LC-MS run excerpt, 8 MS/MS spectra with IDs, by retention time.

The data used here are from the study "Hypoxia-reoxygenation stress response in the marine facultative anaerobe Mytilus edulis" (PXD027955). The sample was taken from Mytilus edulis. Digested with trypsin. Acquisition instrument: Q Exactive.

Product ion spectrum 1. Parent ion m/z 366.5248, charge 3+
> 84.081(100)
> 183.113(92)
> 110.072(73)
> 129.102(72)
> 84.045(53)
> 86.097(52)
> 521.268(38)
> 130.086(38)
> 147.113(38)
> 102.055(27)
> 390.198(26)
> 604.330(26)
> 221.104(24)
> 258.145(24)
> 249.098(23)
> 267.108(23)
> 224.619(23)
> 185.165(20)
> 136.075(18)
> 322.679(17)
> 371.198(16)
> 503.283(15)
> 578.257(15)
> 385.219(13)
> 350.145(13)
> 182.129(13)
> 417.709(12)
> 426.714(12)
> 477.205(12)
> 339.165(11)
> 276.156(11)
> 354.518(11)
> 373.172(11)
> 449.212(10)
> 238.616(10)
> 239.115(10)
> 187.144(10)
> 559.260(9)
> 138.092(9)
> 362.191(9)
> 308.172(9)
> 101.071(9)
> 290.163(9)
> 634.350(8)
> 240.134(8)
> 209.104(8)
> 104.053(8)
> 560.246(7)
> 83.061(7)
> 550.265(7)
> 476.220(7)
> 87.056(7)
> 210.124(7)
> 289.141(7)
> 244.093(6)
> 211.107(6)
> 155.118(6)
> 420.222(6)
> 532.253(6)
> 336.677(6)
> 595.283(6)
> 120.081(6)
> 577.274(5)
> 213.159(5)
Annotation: [(147.113, "y1 +K"), (276.156, "y2 +E"), (390.198, "y3 +N"), (503.283, "y4 +L"), (604.330, "y5 +T"), (371.198, "y6 2+ +H"), (595.283, "b5"), (129.102, "y1-H2O"), (130.086, "y1-NH3"), (258.145, "y2-H2O"), (373.172, "y3-NH3"), (362.191, "y6-H2O 2+"), (426.714, "y7-H2O 2+"), (210.124, "b2-H2O"), (211.107, "b2-NH3"), (339.165, "b3-H2O"), (476.220, "b4-H2O"), (477.205, "b4-NH3"), (238.616, "b4-H2O 2+"), (577.274, "b5-H2O"), (578.257, "b5-NH3"), (289.141, "b5-H2O 2+"), (101.071, "a1"), (84.045, "Imm-E-H2O"), (84.081, "Imm-K-NH3"), (86.097, "Imm-L/I"), (87.056, "Imm-N"), (102.055, "Imm-E"), (110.072, "Imm-H")]
Leading candidate: QVEHTLNEK
Probability correct: 99%
Close rivals: none
Modifications: none; Error: +1.2 ppm; Intensity explained: 59%; Residues the ladder does not order: Q1-E3

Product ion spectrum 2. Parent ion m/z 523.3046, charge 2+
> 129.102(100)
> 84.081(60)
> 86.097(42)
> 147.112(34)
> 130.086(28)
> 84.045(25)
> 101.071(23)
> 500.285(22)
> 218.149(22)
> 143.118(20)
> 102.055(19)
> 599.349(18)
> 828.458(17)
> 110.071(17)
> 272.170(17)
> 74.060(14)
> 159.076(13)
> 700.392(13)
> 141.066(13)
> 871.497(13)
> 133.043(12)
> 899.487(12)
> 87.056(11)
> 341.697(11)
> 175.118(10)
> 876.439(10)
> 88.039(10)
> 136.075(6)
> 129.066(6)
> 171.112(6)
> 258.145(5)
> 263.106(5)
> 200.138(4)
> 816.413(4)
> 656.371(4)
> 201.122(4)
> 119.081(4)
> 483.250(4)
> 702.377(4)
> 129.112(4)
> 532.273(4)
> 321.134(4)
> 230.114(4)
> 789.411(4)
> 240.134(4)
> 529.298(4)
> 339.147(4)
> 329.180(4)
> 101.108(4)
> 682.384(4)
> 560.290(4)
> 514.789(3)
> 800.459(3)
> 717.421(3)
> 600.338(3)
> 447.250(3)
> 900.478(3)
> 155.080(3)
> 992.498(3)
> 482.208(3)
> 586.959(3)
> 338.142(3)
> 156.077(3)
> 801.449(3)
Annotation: [(147.112, "y1 +K"), (218.149, "y2 +A"), (447.250, "y4 +TQ"), (500.285, "b4"), (599.349, "b5 +V"), (700.392, "b6 +T"), (828.458, "b7 +Q"), (899.487, "b8 +A"), (129.102, "y1-H2O"), (130.086, "y1-NH3"), (200.138, "y2-H2O"), (201.122, "y2-NH3"), (329.180, "y3-NH3"), (529.298, "y5-NH3"), (871.497, "y8-H2O"), (483.250, "b4-NH3"), (682.384, "b6-H2O"), (341.697, "b6-H2O 2+"), (129.112, "a1"), (800.459, "a7"), (514.789, "p-NH3 2+"), (74.060, "Imm-T"), (84.045, "Imm-E-H2O"), (84.081, "Imm-K-NH3"), (86.097, "Imm-L/I"), (101.071, "Imm-Q"), (101.108, "Imm-K"), (102.055, "Imm-E")]
Leading candidate: RTIEVTQAK
Probability correct: 99%
Close rivals: none
Modifications: none; Error: +1.8 ppm; Intensity explained: 69%; Organism: Mytilus edulis; Residues the ladder does not order: R1-E4

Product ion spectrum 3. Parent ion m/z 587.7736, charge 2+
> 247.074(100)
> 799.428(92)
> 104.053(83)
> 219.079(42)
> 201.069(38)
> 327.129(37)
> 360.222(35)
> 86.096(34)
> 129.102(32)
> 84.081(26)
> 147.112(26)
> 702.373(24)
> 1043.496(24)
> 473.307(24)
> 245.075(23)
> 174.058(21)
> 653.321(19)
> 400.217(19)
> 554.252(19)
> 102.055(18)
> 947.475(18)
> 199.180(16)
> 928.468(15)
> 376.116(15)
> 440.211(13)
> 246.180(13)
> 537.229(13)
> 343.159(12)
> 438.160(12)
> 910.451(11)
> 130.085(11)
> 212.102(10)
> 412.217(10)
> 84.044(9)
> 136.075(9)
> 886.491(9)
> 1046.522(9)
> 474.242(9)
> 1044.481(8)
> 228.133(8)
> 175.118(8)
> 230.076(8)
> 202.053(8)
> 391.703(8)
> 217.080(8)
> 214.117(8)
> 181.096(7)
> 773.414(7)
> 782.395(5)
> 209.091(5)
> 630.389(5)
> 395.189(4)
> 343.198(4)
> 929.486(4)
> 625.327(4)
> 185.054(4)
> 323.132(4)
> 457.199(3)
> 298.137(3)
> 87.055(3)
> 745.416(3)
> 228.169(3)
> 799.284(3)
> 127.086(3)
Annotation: [(147.112, "y1 +K"), (246.180, "y2 +V"), (360.222, "y3 +N"), (473.307, "y4 +I"), (702.373, "y6 +ND"), (799.428, "y7 +P"), (400.217, "y7 2+"), (928.468, "y8 +E"), (1043.496, "y9 +D"), (247.074, "b2 +MD"), (376.116, "b3 +E"), (129.102, "y1-H2O"), (130.085, "y1-NH3"), (228.169, "y2-H2O"), (343.198, "y3-NH3"), (782.395, "y7-NH3"), (391.703, "y7-NH3 2+"), (910.451, "y8-H2O"), (219.079, "a2"), (212.102, "int(PN)"), (214.117, "int(NV)"), (217.080, "int(DE-CO)"), (228.133, "int(IN)"), (230.076, "int(ND)"), (245.075, "int(DE)"), (327.129, "int(PND)"), (343.159, "int(NDI)"), (440.211, "int(PNDI)"), (457.199, "int(NDIN)"), (554.252, "int(PNDIN)"), (653.321, "int(PNDINV)"), (84.044, "Imm-E-H2O"), (84.081, "Imm-K-NH3"), (86.096, "Imm-L/I"), (87.055, "Imm-N"), (102.055, "Imm-E"), (104.053, "Imm-M")]
Leading candidate: MDEPNDINVK
Probability correct: 99%
Close rivals: none
Modifications: none; Error: -0.8 ppm; Intensity explained: 78%; Organism: Mytilus edulis; Residues the ladder does not order: N5-D6

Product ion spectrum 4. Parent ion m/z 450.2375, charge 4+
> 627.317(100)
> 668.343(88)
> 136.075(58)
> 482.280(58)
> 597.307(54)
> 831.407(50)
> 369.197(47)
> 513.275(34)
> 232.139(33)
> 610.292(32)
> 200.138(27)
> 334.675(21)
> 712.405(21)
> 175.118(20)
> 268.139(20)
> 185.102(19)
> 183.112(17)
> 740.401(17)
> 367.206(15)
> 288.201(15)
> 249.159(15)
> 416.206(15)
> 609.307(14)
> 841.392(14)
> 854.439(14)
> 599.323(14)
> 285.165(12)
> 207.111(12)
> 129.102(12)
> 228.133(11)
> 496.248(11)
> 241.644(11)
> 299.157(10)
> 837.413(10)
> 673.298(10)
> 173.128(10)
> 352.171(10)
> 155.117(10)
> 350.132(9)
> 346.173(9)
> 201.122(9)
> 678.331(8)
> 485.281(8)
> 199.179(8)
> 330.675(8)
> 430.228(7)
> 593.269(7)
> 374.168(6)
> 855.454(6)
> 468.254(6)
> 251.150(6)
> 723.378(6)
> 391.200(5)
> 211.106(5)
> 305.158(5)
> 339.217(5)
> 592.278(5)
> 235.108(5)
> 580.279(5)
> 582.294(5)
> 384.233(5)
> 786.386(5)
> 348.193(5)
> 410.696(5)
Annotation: [(175.118, "y1 +R"), (232.139, "y2 +G"), (369.197, "y3 +H"), (185.102, "y3 2+"), (482.280, "y4 +I"), (241.644, "y4 2+"), (597.307, "y5 +D"), (299.157, "y5 2+"), (668.343, "y6 +A"), (334.675, "y6 2+"), (831.407, "y7 +Y"), (416.206, "y7 2+"), (285.165, "b2 +QR"), (384.233, "b3 +V"), (513.275, "b4 +E"), (627.317, "b5 +N"), (740.401, "b6 +L"), (854.439, "b7 +N"), (352.171, "y3-NH3"), (580.279, "y5-NH3"), (268.139, "b2-NH3"), (367.206, "b3-NH3"), (496.248, "b4-NH3"), (609.307, "b5-H2O"), (610.292, "b5-NH3"), (305.158, "b5-H2O 2+"), (723.378, "b6-NH3"), (837.413, "b7-NH3"), (485.281, "a4"), (599.323, "a5"), (712.405, "a6"), (200.138, "int(NL-CO)"), (207.111, "int(YA-CO)"), (228.133, "int(NL)"), (235.108, "int(YA)"), (251.150, "int(IH)"), (350.132, "int(YAD)"), (136.075, "Imm-Y")]
Leading candidate: QRVENLNLYADIHGR
Probability correct: 99%
Close rivals: none
Modifications: none; Error: -4.0 ppm; Intensity explained: 81%; Organism: Mytilus edulis; Residues the ladder does not order: Q1-R2

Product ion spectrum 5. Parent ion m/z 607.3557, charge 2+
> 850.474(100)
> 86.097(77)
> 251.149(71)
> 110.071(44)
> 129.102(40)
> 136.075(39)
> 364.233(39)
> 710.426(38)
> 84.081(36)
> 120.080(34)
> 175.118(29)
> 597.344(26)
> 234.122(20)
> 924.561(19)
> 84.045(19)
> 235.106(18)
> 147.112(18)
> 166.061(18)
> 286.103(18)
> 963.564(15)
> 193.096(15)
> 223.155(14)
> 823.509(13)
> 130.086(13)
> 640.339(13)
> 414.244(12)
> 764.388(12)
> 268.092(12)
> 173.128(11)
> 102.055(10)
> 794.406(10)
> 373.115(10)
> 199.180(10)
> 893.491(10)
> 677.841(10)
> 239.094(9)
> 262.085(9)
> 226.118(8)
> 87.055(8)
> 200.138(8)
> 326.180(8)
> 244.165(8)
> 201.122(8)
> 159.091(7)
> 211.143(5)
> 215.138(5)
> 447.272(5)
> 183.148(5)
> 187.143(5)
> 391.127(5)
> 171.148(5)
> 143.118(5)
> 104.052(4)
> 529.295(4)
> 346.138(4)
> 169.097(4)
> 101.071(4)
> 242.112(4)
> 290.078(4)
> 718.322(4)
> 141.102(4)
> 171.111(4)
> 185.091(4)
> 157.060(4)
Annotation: [(175.118, "y1 +R"), (414.244, "y4 +APA"), (640.339, "y6 +PE"), (850.474, "y8 +PL"), (963.564, "y9 +I"), (251.149, "b2 +IH"), (364.233, "b3 +I"), (326.180, "y3-NH3"), (223.155, "a2"), (141.102, "int(AP-CO)"), (169.097, "int(AP)"), (183.148, "int(IP-CO)"), (211.143, "int(IP)"), (84.045, "Imm-E-H2O"), (86.097, "Imm-L/I"), (102.055, "Imm-E"), (110.071, "Imm-H")]
Leading candidate: IHIPLPEAPAR
Probability correct: 98%
Close rivals: none
Modifications: none; Error: -0.9 ppm; Intensity explained: 45%; Organism: Mytilus edulis; Residues the ladder does not order: I1-H2, P4-L5, P6-E7, A8-A10

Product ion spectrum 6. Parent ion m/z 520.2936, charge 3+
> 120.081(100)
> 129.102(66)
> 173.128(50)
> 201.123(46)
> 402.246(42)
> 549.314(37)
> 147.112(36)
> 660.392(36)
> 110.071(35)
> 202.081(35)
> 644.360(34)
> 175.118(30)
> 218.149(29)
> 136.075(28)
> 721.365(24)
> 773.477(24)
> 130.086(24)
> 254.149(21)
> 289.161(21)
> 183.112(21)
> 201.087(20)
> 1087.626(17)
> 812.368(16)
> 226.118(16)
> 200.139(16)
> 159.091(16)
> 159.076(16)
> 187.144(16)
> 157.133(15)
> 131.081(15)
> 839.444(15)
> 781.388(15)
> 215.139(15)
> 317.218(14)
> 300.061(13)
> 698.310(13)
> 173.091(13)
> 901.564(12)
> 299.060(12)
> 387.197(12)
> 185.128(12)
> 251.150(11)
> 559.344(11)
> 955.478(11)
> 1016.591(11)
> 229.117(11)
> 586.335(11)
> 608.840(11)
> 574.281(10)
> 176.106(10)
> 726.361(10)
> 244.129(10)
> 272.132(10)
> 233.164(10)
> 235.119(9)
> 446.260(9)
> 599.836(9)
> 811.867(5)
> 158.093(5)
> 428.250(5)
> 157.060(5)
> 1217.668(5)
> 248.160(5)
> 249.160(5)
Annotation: [(147.112, "y1 +K"), (218.149, "y2 +A"), (317.218, "y3 +V"), (446.260, "y4 +E"), (559.344, "y5 +L"), (660.392, "y6 +T"), (773.477, "y7 +I"), (901.564, "y8 +K"), (1016.591, "y9 +D"), (1087.626, "y10 +A"), (608.840, "y11 2+ +E"), (644.360, "y12 2+ +A"), (159.076, "b2 +AS"), (129.102, "y1-H2O"), (130.086, "y1-NH3"), (200.139, "y2-H2O"), (201.123, "y2-NH3"), (428.250, "y4-H2O"), (599.836, "y11-H2O 2+"), (254.149, "b3-H2O"), (131.081, "a2")]
Leading candidate: ASLAEADKITLEVAK
Probability correct: 99%
Close rivals: none
Modifications: none; Error: -1.5 ppm; Intensity explained: 37%; Organism: Mytilus edulis; Residues the ladder does not order: A1-S2

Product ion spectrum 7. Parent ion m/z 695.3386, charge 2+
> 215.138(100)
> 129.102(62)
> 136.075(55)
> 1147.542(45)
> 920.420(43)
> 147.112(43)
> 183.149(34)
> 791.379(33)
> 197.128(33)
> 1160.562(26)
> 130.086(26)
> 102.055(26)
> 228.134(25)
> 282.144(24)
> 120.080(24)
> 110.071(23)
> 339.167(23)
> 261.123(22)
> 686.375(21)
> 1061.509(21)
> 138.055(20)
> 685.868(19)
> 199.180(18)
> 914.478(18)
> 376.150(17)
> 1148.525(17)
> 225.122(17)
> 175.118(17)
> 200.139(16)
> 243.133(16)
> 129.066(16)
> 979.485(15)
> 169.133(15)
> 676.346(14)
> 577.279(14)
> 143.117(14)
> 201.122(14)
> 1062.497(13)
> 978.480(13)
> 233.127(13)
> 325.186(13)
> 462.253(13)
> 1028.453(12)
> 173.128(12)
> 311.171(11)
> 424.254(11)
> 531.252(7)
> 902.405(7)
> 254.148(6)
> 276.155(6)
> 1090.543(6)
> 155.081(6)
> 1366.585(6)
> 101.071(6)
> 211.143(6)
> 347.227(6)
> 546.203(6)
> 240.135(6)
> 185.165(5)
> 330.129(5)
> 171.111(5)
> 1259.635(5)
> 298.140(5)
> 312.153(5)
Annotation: [(147.112, "y1 +K"), (347.227, "y3 +TV"), (462.253, "y4 +D"), (577.279, "y5 +D"), (676.346, "y6 +V"), (791.379, "y7 +D"), (920.420, "y8 +E"), (1147.542, "y11 +GGL"), (243.133, "b2 +EI"), (129.102, "y1-H2O"), (130.086, "y1-NH3"), (902.405, "y8-H2O"), (225.122, "b2-H2O"), (282.144, "b3-H2O"), (339.167, "b4-H2O"), (102.055, "a1"), (215.138, "a2"), (228.134, "int(IGG)"), (330.129, "int(DVD)")]
Leading candidate: EIGGLEDVDDTVK
Probability correct: 99%
Close rivals: none
Modifications: none; Error: -3.2 ppm; Intensity explained: 45%; Organism: Mytilus edulis; Residues the ladder does not order: E1-I2, G3-L5, T11-V12

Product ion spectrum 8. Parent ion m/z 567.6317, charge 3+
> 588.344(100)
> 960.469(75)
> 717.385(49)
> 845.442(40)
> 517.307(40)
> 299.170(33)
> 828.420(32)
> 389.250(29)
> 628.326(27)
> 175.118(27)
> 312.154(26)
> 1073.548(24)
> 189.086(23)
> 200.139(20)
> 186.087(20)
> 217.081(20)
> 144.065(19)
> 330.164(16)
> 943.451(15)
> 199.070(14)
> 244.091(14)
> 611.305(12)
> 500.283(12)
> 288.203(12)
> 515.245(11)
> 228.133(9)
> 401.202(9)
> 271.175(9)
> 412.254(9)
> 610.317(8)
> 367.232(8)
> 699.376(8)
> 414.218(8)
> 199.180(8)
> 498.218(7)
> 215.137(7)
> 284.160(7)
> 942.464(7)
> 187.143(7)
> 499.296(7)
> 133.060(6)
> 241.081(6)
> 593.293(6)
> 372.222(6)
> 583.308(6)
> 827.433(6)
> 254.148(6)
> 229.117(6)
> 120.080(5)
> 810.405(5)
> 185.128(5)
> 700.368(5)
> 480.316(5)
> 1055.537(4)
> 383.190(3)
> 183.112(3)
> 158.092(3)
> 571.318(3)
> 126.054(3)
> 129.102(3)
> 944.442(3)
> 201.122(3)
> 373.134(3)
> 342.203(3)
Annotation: [(175.118, "y1 +R"), (288.203, "y2 +L"), (389.250, "y3 +T"), (517.307, "y4 +Q"), (588.344, "y5 +A"), (717.385, "y6 +E"), (845.442, "y7 +Q"), (960.469, "y8 +D"), (1073.548, "y9 +L"), (217.081, "b2 +DT"), (330.164, "b3 +L"), (401.202, "b4 +A"), (515.245, "b5 +N"), (628.326, "b6 +L"), (158.092, "y1-NH3"), (271.175, "y2-NH3"), (372.222, "y3-NH3"), (499.296, "y4-H2O"), (500.283, "y4-NH3"), (571.318, "y5-NH3"), (699.376, "y6-H2O"), (827.433, "y7-H2O"), (828.420, "y7-NH3"), (414.218, "y7-H2O 2+"), (942.464, "y8-H2O"), (943.451, "y8-NH3"), (1055.537, "y9-H2O"), (199.070, "b2-H2O"), (312.154, "b3-H2O"), (383.190, "b4-H2O"), (498.218, "b5-NH3"), (610.317, "b6-H2O"), (611.305, "b6-NH3"), (189.086, "a2"), (185.128, "int(LA)"), (186.087, "int(AN)"), (187.143, "int(TL-CO)"), (200.139, "int(NL-CO)"), (201.122, "int(LD-CO)"), (215.137, "int(TL)"), (228.133, "int(NL)"), (229.117, "int(LD)"), (244.091, "int(DQ)"), (299.170, "int(LAN)"), (342.203, "int(LLD)"), (373.134, "int(DQE)"), (412.254, "int(LANL)")]
Leading candidate: DTLANLLDQEAQTLR
Probability correct: 99%
Close rivals: none
Modifications: none; Error: -0.5 ppm; Intensity explained: 89%; Organism: Mytilus edulis; Residues the ladder does not order: D1-T2